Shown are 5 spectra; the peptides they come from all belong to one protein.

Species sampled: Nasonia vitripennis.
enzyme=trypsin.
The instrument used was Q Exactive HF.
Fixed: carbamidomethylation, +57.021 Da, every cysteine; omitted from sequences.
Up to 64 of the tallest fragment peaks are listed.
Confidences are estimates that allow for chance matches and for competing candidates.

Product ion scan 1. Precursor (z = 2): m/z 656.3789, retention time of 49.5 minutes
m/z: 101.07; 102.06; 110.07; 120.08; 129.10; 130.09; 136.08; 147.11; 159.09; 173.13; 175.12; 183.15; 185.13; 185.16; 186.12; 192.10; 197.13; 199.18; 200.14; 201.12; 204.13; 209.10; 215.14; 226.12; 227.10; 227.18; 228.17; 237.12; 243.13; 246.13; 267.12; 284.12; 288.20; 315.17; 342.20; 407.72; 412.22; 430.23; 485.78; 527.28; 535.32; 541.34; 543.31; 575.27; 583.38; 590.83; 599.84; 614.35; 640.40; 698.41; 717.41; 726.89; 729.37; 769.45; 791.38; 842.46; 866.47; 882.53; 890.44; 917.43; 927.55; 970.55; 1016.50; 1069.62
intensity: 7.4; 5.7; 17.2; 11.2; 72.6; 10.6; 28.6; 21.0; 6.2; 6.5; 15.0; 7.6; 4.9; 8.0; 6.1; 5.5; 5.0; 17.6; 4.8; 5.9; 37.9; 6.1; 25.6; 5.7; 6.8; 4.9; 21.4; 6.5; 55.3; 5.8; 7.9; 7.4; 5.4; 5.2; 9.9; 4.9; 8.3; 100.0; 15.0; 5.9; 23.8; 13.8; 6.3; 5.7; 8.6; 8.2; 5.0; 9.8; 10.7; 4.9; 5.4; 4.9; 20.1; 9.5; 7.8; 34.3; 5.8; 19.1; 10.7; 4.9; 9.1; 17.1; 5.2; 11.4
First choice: IEVKLDAIPEGK
Estimated probability: 99%
Peak labels:
ion	m/z
imm(E)	102.06
y1-H2O	129.10
y1-NH3	130.09
y1	147.11
internal AI	185.13
y2-H2O	186.12
y2	204.13
a2	215.14
internal PE	227.10
internal VK	228.17
b2	243.13
internal PEG	284.12
y3-H2O	315.17
b3	342.20
y4-H2O	412.22
y4	430.23
y9(2+)	485.78
y10(2+)	535.32
y5	543.31
b5	583.38
y11-H2O(2+)	590.83
y11(2+)	599.84
y6	614.35
b6	698.41
y7	729.37
b7	769.45
y8	842.46
b8	882.53
y9	970.55
y10	1069.62

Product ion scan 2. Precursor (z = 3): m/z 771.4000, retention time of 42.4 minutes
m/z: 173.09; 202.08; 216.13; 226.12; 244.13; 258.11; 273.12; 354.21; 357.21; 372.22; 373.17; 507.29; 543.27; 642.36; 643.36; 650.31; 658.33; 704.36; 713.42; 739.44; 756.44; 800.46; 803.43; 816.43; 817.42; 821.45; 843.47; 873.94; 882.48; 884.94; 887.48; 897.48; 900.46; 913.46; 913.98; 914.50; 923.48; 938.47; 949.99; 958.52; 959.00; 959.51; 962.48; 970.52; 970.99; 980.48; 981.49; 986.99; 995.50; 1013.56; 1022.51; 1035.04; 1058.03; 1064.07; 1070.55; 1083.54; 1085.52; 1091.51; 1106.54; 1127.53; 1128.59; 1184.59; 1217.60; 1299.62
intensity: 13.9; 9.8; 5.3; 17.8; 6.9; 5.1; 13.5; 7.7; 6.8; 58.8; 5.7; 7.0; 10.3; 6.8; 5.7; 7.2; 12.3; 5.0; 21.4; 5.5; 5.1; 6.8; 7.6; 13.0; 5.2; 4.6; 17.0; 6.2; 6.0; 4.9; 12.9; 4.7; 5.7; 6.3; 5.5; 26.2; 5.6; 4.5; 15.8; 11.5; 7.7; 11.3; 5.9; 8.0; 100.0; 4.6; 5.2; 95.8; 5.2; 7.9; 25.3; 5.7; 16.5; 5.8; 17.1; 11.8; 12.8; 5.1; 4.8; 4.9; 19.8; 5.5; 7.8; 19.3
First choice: TAAEIERENAVDVASLRDPQK
Estimated probability: 99%
Peak labels:
ion	m/z
b2	173.09
a3	216.13
b3-H2O	226.12
b3	244.13
y3-H2O	354.21
y3	372.22
b4	373.17
y9(2+)	507.29
b10(2+)	543.27
y5	643.36
b12(2+)	650.31
y6	756.44
y7	843.47
y8-NH3	897.48
y16(2+)	913.98
y8	914.50
b18-NH3(2+)	962.48
y17(2+)	970.52
b18(2+)	970.99
y9	1013.56
y18(2+)	1035.04
y19(2+)	1070.55
b20(2+)	1083.54
b10	1085.52
y10	1128.59
b11	1184.59
b12	1299.62

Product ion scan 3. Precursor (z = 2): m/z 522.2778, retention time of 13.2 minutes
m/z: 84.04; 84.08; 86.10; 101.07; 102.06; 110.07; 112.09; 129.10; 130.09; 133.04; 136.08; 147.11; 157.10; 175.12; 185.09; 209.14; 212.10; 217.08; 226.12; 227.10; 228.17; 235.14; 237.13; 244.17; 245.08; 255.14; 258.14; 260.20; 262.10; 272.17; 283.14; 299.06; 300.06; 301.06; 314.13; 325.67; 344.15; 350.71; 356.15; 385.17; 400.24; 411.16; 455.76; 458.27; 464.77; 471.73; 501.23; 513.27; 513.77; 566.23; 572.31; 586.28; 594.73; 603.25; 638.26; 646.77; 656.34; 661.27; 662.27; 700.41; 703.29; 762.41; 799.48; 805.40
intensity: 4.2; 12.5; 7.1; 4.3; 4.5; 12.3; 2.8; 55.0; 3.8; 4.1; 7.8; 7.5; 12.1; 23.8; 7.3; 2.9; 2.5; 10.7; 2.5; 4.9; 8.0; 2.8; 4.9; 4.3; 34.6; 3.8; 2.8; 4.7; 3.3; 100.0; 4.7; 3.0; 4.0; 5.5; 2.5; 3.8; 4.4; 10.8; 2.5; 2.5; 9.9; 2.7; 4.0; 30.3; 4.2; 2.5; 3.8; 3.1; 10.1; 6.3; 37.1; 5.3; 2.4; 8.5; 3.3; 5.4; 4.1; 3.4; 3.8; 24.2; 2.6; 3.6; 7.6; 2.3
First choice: DEVKNPSVR
Estimated probability: 99%
Peak labels:
ion	m/z
imm(E-H2O)	84.04
imm(K-NH3)	84.08
imm(E)	102.06
imm(R-NH3)	112.09
y1	175.12
a2	217.08
b2	245.08
b3	344.15
y6(2+)	350.71
y7(2+)	400.24
y8-H2O(2+)	455.76
y4	458.27
y8(2+)	464.77
p-H2O(2+)	513.27
p-NH3(2+)	513.77
y5	572.31
b5	586.28
y6	700.41
y7	799.48

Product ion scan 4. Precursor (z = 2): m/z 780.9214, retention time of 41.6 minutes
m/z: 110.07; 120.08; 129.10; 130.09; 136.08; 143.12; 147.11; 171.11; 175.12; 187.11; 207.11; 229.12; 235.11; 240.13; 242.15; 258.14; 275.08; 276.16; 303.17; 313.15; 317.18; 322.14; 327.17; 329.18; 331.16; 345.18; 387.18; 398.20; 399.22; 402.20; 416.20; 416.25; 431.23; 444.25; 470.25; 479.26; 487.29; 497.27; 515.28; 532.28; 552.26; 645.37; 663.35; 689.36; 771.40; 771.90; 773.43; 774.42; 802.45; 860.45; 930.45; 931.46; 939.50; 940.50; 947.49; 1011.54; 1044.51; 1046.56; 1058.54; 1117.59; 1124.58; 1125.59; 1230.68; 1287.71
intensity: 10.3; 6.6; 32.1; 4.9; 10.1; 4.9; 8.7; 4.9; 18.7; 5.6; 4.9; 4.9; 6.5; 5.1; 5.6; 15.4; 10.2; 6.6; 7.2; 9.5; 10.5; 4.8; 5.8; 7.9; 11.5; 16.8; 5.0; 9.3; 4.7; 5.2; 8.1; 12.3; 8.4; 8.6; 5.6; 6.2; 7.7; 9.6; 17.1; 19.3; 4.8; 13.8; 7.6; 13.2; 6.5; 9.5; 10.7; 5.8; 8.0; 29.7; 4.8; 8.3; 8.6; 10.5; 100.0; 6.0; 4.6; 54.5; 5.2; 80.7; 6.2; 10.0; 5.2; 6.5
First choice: VSSGIAVSSQITQQR
Estimated probability: 99%
Peak labels:
ion	m/z
internal GI-CO	143.12
internal GI	171.11
y1	175.12
b2	187.11
internal SGI-H2O	240.13
internal QI	242.15
internal SGI	258.14
y2	303.17
b4-H2O	313.15
internal SQI	329.18
b4	331.16
internal SSGI	345.18
internal VSSQ	402.20
a5	416.25
y3	431.23
b5	444.25
a6	487.29
b6-H2O	497.27
b6	515.28
y4	532.28
y5	645.37
y6	773.43
y7	860.45
y8	947.49
b11-H2O	1011.54
y9	1046.56
y10	1117.59
y11	1230.68
y12	1287.71
Further peaks fit a co-eluting peptide: YASINAHLGIEQSR [z=2] - b2 235.11, b3 322.14, y6 689.36, y7 802.45, y8 939.50, y10 1124.58

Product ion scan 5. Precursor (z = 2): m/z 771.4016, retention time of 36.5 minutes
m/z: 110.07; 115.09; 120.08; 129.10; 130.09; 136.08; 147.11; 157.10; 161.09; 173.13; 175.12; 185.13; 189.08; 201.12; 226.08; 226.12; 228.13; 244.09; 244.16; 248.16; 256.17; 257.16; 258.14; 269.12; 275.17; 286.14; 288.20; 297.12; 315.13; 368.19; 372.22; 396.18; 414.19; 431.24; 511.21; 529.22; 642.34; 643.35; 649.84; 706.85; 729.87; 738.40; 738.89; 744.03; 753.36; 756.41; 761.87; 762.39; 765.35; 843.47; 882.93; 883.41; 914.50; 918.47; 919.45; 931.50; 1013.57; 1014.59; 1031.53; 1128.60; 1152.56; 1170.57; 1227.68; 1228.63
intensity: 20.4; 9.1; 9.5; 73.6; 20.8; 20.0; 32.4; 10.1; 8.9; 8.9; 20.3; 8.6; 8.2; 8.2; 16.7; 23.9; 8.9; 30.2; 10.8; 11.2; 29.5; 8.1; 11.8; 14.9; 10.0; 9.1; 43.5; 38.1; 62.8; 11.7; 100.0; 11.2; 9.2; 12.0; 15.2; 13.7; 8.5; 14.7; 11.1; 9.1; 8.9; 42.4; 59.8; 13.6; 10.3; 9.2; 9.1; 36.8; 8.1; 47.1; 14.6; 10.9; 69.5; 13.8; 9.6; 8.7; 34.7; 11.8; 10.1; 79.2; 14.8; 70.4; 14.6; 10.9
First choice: ENAVDVASLRDPQK
Estimated probability: 99%
Peak labels:
ion	m/z
y1-H2O	129.10
y1-NH3	130.09
y1	147.11
internal SL-CO	173.13
internal SL	201.12
b2-H2O	226.08
internal PQ	226.12
b2	244.09
y2-H2O	257.16
y2-NH3	258.14
b3-H2O	297.12
b3	315.13
y3	372.22
b5-H2O	511.21
y5	643.35
p-H2O(2+)	762.39
y7	843.47
y8	914.50
y9	1013.57
y10	1128.60
b11-H2O	1152.56
b11	1170.57
y11	1227.68

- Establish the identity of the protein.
  Cytochrome b-c1 complex subunit Rieske, mitochondrial (100114128, A0A7M6UG90).

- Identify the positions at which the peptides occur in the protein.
  VSSGIAVSSQITQQR (65-79), DEVKNPSVR (96-104), IEVKLDAIPEGK (154-165), TAAEIERENAVDVASLRDPQK (182-202), ENAVDVASLRDPQK (189-202).

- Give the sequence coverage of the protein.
  Out of 275 residues, 57; that is 21%.